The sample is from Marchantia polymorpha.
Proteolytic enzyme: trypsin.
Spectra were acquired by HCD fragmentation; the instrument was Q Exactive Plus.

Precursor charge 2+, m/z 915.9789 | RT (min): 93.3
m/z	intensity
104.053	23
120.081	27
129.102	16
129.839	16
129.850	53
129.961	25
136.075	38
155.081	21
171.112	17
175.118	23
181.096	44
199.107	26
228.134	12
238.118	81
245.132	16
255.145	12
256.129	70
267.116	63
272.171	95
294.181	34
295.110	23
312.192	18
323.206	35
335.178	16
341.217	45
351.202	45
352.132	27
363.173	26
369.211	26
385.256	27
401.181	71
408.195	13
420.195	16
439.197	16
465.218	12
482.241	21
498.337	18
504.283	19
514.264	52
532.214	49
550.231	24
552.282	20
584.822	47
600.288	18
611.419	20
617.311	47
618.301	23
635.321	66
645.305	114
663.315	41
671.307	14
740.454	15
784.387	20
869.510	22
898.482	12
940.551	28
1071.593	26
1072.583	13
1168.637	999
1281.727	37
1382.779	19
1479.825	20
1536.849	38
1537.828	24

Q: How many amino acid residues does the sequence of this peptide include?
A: 16 residues in total.

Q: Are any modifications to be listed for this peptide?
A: No.

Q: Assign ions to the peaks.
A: 104.05 = immonium M | 136.08 = immonium Y | 155.08 = internal GP | 171.11 = internal PT-CO | 175.12 = y(1) | 181.10 = internal PT-H2O | 199.11 = internal PT | 238.12 = internal GPT-H2O | 255.15 = y(2)-NH3 | 256.13 = internal GPT | 267.12 = a(2) | 272.17 = y(2) | 294.18 = internal PTI-H2O | 295.11 = b(2) | 312.19 = internal PTI | 352.13 = b(3) | 369.21 = internal GPTI | 385.26 = y(3) | 498.34 = y(4) | 532.21 = b(5)-H2O | 550.23 = b(5) | 584.82 = y(10)(2+) | 611.42 = y(5) | 635.32 = a(6) | 645.31 = b(6)-H2O | 663.32 = b(6) | 671.31 = internal PMAEEI | 740.45 = y(6) | 869.51 = y(7) | 940.55 = y(8) | 1071.59 = y(9) | 1168.64 = y(10) | 1281.73 = y(11) | 1382.78 = y(12) | 1479.83 = y(13) | 1536.85 = y(14)

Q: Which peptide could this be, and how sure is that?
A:
  MYGPTIPMAEEILIPR: secure, 99%

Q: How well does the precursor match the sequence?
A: By calculation the m/z is 915.9783, which means an error of +0.7 ppm.

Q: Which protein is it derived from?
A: Amine oxidase domain-containing protein (AXG93_1988s1270, A0A176VX22), residues 387 to 402; the same sequence is also encoded elsewhere (other genes: 1).

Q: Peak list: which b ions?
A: b2, b3, b5 and b6.